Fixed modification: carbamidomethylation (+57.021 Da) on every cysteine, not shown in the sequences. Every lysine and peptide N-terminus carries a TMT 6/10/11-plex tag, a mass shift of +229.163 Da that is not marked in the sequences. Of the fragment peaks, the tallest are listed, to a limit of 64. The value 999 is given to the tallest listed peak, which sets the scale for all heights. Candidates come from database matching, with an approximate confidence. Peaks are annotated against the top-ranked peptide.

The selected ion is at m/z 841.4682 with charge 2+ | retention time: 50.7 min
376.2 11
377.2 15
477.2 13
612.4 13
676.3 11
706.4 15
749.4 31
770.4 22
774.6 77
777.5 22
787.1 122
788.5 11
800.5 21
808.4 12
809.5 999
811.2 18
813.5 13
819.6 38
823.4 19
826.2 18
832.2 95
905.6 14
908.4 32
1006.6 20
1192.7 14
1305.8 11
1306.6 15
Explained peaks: y1 (376.2); y5 (774.6); b5 (777.5); b6 (908.4); a5 (749.4); parent-H2O++ (832.2)
Putative peptide: M(ox)LGETMPSITK
Conf.: 99%
Formula: C67[13C]8H130N14[15N]2O22S2
Error: +1.3 ppm
Matched intensity: 16%
Organism: Mus musculus
Peptide ends: one end was not made by the enzyme
Residues whose order the peaks leave open: M1-T5, P7-T10

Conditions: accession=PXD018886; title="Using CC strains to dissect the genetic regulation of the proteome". organism=Mus musculus. Sample conditions: material: liver; strain: Collaborative Cross inbred strains (mixed); mixed: 10 Collaborative Cross mice of both sexes plus pooled reference channel. Cleavage enzyme: trypsin. Fragmentation was carried out by CID, with Orbitrap Fusion Lumos as the instrument. Low-resolution MS/MS; allow 0.5 m/z on fragment masses.